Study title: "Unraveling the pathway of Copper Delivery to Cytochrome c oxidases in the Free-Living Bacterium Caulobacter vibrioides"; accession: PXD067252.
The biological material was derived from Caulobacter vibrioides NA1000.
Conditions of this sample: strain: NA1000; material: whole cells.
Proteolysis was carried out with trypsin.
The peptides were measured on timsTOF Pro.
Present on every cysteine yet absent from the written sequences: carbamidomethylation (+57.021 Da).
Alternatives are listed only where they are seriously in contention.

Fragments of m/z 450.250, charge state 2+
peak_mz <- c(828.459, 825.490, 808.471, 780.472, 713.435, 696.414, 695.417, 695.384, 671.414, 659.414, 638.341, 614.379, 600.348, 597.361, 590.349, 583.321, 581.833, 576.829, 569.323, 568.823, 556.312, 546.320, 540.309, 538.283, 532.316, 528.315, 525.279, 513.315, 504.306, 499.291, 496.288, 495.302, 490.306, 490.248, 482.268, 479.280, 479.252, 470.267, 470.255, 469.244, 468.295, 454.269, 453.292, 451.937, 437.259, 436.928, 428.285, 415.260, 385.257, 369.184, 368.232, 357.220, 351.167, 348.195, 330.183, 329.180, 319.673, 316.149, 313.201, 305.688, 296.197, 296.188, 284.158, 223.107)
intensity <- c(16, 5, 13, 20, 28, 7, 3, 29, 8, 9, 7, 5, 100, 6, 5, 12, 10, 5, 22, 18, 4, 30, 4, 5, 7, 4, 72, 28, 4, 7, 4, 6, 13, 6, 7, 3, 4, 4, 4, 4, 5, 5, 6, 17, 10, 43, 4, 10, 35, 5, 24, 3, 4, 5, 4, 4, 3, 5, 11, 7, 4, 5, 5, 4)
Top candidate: ADLSQPIR (secure)
Mods: none
Calculated monoisotopic mass: 898.4872 Da
Explained intensity: 35%
Cleavages seen: 5 of 7
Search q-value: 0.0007
Neutral mass: 898.485 Da
Stretches of unproven order: P6-R8
Peak labels: 385.257 y3 +PIR, 513.315 y4 +Q, 600.348 y5 +S, 713.435 y6 +L, 357.220 y6²⁺, 828.459 y7 +D, 368.232 y3-NH3, 495.302 y4-H2O, 496.288 y4-NH3, 583.321 y5-NH3, 695.417 y6-H2O, 316.149 internal DLS, 329.180 internal LSQ